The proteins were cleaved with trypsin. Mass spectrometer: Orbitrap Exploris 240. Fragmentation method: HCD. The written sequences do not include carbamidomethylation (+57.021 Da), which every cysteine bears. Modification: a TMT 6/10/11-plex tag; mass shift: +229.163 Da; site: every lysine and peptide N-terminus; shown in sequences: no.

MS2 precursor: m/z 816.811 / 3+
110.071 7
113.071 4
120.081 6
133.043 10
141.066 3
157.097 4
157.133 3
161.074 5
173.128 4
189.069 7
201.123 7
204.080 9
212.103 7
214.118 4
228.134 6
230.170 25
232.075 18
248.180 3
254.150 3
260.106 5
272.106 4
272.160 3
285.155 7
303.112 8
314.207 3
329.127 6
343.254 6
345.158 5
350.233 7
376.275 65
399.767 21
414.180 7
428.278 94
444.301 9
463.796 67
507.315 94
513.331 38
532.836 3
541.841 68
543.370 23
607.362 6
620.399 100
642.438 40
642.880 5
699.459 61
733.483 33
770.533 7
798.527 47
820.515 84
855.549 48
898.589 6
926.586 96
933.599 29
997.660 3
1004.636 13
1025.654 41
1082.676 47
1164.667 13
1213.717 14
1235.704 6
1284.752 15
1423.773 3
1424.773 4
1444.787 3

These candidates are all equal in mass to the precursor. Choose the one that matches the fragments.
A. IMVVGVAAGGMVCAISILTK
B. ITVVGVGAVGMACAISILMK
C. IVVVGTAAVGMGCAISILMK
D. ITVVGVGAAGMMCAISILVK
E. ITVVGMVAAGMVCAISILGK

B fits best. Count the b and y ions that match: 2 for A, 23 for B, 12 for C, 9 for D and 6 for E.

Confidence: almost certain, 99%
Assignments:
376.275 → y1
507.315 → y2
620.399 → y3
733.483 → y4
820.515 → y5
933.599 → y6
1004.636 → y7
1164.667 → y8
1235.704 → y9
1423.773 → y11
343.254 → b1
444.301 → b2
543.370 → b3
642.438 → b4
699.459 → b5
798.527 → b6
855.549 → b7
926.586 → b8
1025.654 → b9
1082.676 → b10
1213.717 → b11
1284.752 → b12
1444.787 → b13
770.533 → a6
898.589 → a8
997.660 → a9
157.097 → int. VG
161.074 → int. GM-CO
173.128 → int. TV-CO
189.069 → int. GM
201.123 → int. TV
204.080 → int. AC-CO
214.118 → int. GVG
228.134 → int. VGA
232.075 → int. AC
254.150 → int. AIS-H2O
260.106 → int. GMA
272.160 → int. AIS
285.155 → int. GVGA
303.112 → int. ACA
314.207 → int. ISI
345.158 → int. CAI
133.043 → immonium C(cam)
230.170 → whole tag
1424.773 → y11 isotope